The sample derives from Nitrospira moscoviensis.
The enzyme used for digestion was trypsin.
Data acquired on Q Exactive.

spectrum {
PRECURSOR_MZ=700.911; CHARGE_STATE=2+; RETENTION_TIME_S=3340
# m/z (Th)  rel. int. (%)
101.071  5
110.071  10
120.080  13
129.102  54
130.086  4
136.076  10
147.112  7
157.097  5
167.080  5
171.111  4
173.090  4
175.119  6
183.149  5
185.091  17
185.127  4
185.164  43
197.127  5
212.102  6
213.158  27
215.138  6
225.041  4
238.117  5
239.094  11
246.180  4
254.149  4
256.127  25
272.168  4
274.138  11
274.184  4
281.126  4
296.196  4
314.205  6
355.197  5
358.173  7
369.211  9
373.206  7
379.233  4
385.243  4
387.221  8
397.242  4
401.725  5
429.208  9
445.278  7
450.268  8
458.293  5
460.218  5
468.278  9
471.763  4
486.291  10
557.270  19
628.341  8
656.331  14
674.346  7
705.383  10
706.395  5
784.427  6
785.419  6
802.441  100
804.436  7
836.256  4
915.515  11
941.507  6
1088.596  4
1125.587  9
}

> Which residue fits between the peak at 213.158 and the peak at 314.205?
The residue mass of threonine (T) is 101.048, which matches the gap of 101.047.

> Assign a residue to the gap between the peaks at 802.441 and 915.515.
Between the peaks lies a gap of 113.074, matching leucine or isoleucine (L/I), for which the residue mass is 113.084.

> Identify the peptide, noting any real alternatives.
VITTALPPYAQVK [firm]

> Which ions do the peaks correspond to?
immonium Q at 101.071; y1-H2O at 129.102; y1-NH3 at 130.086; immonium Y at 136.076; y1 at 147.112; int(TA) at 173.090; int(AL) at 185.127; a2 at 185.164; int(IT-H2O) at 197.127; b2 at 213.158; int(IT) at 215.138; y2 at 246.180; int(TTA-H2O) at 256.127; int(TTA) at 274.138; b3-H2O at 296.196; b3 at 314.205; int(PPY) at 358.173; int(ALPP) at 379.233; int(ITTA) at 387.221; b4-H2O at 397.242; y7^2+ at 401.725; int(PPYA) at 429.208; y4 at 445.278; a5 at 458.293; int(PYAQ) at 460.218; b5-H2O at 468.278; b5 at 486.291; int(PPYAQ) at 557.270; y6 at 705.383; y7-NH3 at 785.419; y7 at 802.441; y8 at 915.515

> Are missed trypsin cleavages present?
Missed cleavages: none.

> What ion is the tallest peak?
The peak at m/z 802.441 is the ion y7, which here means the last 7 residues (PPYAQVK), charge 1+.

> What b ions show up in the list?
b2, b3 and b5.

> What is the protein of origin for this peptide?
DUF1015 domain-containing protein (NITMOv2_3738, A0A0K2GH05), residues 270 to 282.